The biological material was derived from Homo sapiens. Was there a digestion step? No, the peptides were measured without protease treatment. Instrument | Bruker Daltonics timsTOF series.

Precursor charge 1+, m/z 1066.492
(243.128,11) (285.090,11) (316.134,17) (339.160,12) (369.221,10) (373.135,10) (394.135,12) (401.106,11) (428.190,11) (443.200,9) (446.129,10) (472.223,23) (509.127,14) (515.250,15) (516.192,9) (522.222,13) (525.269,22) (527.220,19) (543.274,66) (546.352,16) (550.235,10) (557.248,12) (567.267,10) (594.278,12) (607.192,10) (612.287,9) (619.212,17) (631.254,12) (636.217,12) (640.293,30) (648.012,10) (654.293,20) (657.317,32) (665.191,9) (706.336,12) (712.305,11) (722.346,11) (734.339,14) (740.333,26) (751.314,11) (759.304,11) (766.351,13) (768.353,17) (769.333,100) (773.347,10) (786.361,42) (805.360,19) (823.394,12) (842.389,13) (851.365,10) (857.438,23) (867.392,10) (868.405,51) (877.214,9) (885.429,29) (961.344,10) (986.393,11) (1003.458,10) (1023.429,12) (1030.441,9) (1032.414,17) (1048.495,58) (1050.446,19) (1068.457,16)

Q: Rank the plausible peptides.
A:
  QTALENEVY | 0.99

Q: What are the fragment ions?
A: y6 766.35, b5 543.27, b6 657.32, b7 786.36, b8 885.43, b5-H2O 525.27, b6-NH3 640.29, b7-H2O 768.35, b7-NH3 769.33, b8-NH3 868.41, a8 857.44, precursor-H2O 1048.50, LE internal 243.13, ENE internal 373.14

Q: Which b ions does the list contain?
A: b5, b6, b7 and b8.

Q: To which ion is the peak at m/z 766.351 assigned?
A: The annotation at m/z 766.351 is y6, which stands for the last 6 residues (LENEVY), charge 1+.

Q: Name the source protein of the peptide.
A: Centriole and centriolar satellite protein OFD1 (OFD1, O75665), residues 550 to 558.

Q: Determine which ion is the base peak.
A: m/z 769.333 is identified as b7-NH3, representing the first 7 residues (QTALENE), charge 1+ after loss of ammonia.